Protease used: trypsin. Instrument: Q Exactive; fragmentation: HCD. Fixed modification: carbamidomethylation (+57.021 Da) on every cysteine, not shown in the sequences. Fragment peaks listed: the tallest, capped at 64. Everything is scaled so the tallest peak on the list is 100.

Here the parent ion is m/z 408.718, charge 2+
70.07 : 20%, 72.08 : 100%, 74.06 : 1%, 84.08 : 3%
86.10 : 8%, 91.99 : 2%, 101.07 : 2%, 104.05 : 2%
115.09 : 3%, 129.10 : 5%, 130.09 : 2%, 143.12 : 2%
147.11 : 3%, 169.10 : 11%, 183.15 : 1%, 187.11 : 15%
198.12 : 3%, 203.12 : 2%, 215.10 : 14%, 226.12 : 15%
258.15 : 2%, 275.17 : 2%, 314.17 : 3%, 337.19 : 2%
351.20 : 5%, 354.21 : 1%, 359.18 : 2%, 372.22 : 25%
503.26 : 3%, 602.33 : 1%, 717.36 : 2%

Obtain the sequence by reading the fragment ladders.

Charge 2+ and m/z 408.718 put the neutral mass of the precursor at 815.421 Da.

The y ladder begins at 19.018 (water plus a proton) and is read from the C-terminus:
y1 147.11: +128.09 = K
y2 275.17: +128.06 = Q
y3 372.22: +97.05 = P
y4 503.26: +131.04 = M
y5 602.33: +99.07 = V
y6 717.36: +115.03 = D
Last y -> MH+ (whole peptide): 99.07 = V

Take a proton (1.007) as the start and read the b series from the N-terminus:
b2 215.10: +214.09 = tentatively D + V, order unknown
b3 314.17: +99.07 = V

We match the spectrum to VDVMPQK, calculated mass 815.421 Da.

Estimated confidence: confident
Interpreted peaks: 70.07 (P immonium) | 72.08 (V immonium) | 84.08 (K-NH3 immonium) | 101.07 (Q immonium) | 104.05 (M immonium) | 129.10 (y1-H2O) | 130.09 (y1-NH3) | 147.11 (y1) | 187.11 (a2) | 198.12 (int. PQ-CO) | 215.10 (b2) | 226.12 (int. PQ) | 258.15 (y2-NH3) | 275.17 (y2) | 314.17 (b3) | 354.21 (y3-H2O) | 359.18 (y6++) | 372.22 (y3) | 503.26 (y4) | 602.33 (y5) | 717.36 (y6)